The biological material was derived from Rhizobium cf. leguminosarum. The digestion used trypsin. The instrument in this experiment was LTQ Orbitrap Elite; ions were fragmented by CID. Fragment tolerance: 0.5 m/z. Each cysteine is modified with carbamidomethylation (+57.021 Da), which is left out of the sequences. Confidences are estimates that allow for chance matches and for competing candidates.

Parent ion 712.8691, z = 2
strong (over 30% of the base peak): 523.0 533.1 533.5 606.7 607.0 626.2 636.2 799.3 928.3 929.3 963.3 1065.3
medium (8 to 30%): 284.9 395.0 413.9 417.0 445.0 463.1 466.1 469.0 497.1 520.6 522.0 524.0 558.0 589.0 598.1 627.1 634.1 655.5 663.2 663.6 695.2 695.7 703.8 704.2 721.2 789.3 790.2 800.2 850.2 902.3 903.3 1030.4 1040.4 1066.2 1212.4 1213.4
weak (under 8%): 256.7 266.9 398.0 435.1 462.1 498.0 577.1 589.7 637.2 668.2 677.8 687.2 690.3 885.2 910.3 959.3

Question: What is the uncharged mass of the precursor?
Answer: Neutral mass: 1423.724 Da; formula: (m/z − 1.00728) × 2.

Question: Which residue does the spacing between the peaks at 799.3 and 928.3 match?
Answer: That is a gap of 129.0, so it matches glutamate (E) (residue mass 129.0).

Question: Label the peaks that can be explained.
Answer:
395.0 y_3
466.1 y_4
469.0 a_4
497.1 b_4
498.0 b_4 isotope
523.0 y_5
524.0 y_5 isotope
533.1 y_9++
606.7 y_10++
626.2 b_5
627.1 b_5 isotope
636.2 y_6
637.2 y_6 isotope
663.2 y_11++
703.8 precursor-H2O++
789.3 b_6
799.3 y_7
800.2 y_7 isotope
902.3 b_7
903.3 b_7 isotope
910.3 y_8-H2O
928.3 y_8
929.3 y_8 isotope
959.3 b_8
1030.4 b_9
1065.3 y_9
1066.2 y_9 isotope
1212.4 y_10
1213.4 y_10 isotope

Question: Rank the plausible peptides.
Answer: {"VLFHEYLGAGYR": "99%"}

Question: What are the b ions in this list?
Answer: b4, b5, b6, b7, b8 and b9.